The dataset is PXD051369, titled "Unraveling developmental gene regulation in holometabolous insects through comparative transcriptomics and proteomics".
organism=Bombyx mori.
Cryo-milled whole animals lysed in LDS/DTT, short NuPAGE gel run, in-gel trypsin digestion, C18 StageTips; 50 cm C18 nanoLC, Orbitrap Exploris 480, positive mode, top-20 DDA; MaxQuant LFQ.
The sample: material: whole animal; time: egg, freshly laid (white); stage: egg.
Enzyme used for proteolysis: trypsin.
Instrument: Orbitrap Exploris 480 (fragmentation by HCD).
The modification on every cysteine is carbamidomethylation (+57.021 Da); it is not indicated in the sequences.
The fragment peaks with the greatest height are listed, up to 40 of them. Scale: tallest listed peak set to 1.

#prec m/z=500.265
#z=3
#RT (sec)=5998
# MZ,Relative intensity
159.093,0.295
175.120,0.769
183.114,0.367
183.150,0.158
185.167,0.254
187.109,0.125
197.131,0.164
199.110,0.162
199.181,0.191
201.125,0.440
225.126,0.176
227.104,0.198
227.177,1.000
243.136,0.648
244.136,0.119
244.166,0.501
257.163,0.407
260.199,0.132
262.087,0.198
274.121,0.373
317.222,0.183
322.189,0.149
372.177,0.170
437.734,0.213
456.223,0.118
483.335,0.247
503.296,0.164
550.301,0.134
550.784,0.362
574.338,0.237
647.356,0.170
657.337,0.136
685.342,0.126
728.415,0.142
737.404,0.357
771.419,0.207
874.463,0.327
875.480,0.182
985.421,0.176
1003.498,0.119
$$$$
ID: (ac)-VIGSPEHYAWGIK
Certainty: fairly high, 85%
Also possible: n/a
Calculated monoisotopic mass: 1497.7616 Da
Backbone bonds with an ion: 8 of 12
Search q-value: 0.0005
Residues the ladder does not order: V1-S4, I12-K13
Assigned peaks: 159.093 imm(W), 227.177 a2, 260.199 y2, 317.222 y3, 437.734 y7++, 503.296 y4, 550.784 y9++, 574.338 y5, 737.404 y6, 874.463 y7, 1003.498 y8